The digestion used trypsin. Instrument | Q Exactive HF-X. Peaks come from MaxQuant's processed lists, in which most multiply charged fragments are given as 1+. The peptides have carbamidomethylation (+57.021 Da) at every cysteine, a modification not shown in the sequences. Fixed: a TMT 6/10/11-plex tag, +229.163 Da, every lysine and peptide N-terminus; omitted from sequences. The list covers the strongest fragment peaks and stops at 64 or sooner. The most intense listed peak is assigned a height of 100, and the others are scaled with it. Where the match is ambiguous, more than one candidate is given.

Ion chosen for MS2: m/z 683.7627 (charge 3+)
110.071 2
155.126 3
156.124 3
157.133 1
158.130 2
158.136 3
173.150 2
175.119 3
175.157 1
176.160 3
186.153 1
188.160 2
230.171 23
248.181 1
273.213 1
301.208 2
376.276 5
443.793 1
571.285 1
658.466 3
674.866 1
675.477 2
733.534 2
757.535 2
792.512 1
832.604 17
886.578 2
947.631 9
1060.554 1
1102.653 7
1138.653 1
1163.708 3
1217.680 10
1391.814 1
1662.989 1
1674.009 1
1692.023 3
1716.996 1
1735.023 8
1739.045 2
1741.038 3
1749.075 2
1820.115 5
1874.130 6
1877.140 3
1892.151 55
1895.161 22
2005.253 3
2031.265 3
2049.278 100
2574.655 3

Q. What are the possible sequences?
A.
  AKVETDDVKK (prob. 99%)

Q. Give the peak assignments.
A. y1 (376.276), y2 (733.534), y3 (832.604), y4 (947.631), y6 (1163.708), y8 (1391.814), y9 (1749.075), b1 (301.208), b2 (658.466), b3 (757.535), b4 (886.578), b4++ (443.793), b6 (1102.653), b7 (1217.680), b9 (1674.009), a1 (273.213), prec (2049.278), whole tag (230.171)

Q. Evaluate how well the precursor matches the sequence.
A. By calculation the m/z is 683.7624, which means an error of +0.5 ppm.